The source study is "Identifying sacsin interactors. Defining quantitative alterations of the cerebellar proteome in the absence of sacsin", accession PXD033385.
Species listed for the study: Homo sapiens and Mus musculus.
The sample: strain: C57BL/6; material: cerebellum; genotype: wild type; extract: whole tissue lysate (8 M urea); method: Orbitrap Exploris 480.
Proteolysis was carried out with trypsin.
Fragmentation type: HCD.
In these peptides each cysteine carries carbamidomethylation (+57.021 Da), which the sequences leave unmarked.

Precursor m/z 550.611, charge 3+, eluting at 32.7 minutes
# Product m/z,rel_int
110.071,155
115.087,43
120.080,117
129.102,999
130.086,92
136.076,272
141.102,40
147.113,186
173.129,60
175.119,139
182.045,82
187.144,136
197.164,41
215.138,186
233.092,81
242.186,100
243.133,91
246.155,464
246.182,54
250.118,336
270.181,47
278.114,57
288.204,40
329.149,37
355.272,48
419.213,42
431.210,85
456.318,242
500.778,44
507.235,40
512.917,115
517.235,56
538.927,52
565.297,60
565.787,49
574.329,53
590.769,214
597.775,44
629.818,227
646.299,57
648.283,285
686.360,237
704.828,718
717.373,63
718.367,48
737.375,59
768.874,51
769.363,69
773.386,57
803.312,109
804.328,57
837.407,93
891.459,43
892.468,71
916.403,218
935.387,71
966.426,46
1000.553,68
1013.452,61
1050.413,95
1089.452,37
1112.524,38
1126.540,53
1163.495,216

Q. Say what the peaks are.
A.
175.119,y1
246.155,y2
431.210,y8++
517.235,y10++
590.769,y11++
648.283,y12++
704.828,y13++
768.874,y14++
512.917,y14+++
242.186,b2
355.272,b3
1163.495,y11-NH3
120.080,imm. F

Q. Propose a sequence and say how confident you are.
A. LKIDFGDSARADDAR
Est. probability: 99%